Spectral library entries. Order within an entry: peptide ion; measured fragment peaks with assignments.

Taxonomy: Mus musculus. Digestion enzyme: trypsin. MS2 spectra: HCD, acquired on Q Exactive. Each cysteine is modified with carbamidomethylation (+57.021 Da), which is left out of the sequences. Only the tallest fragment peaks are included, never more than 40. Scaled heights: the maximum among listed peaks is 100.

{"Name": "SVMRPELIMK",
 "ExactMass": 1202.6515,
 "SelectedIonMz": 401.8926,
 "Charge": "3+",
 "msms": [[159.113,100,"a2"],[509.283,28,"y8++"],[86.097,26,"imm L/I"],[147.113,24,"y1"],[104.053,19,"imm M"],[129.102,17,"y1-H2O"],[740.413,16],[278.153,15,"y2"],[130.086,14,"y1-NH3"],[84.081,14,"imm K-NH3"],[627.329,13],[187.108,11,"b2"],[114.092,9],[87.056,8],[871.453,7],[712.418,6],[514.245,6,"MRPE internal"],[271.122,5],[843.456,4],[173.129,4],[288.149,3,"MR internal"],[558.816,3,"y9++"],[730.416,2,"y6"],[443.764,2,"y7++"],[260.143,2,"y2-H2O"],[185.165,2],[599.331,2],[504.322,2,"y4"],[340.187,2,"PEL internal"],[227.103,2,"PE internal"],[185.055,2],[391.239,1,"y3"],[141.102,1],[575.359,1],[314.167,1],[235.119,1],[700.350,1,"b6"],[92.168,1],[839.480,1],[726.402,1]]}
Estimated confidence: confident, 99%

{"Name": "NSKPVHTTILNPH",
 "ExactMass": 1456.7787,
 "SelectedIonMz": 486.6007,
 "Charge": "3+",
 "msms": [[110.071,100,"imm H"],[253.129,82,"y2"],[129.102,79],[156.077,70,"y1"],[235.119,44,"y2-H2O"],[215.139,27,"TI internal"],[175.119,19],[197.128,17,"PV internal"],[174.088,16,"a2"],[129.066,14],[555.804,14,"y10-H2O++"],[157.061,14],[457.747,13,"y8-H2O++"],[202.082,12,"b2"],[169.133,12,"PV-CO internal"],[480.256,12,"y4"],[102.055,11],[564.811,11,"y10++"],[466.749,11,"y8++"],[383.212,11],[216.135,10,"SK internal"],[130.086,10],[424.226,10,"b8-H2O++"],[332.183,10,"b6++"],[318.186,9],[199.180,9,"IL-CO internal"],[147.113,9],[694.387,9,"y6"],[698.356,9],[474.923,9],[228.135,8,"LN internal"],[261.157,8],[227.176,8,"IL internal"],[748.309,8],[795.430,8,"y7"],[207.124,8],[593.340,8,"y5"],[157.133,7],[663.362,7,"b6"],[226.119,7]]}
Estimated confidence: confident, 99%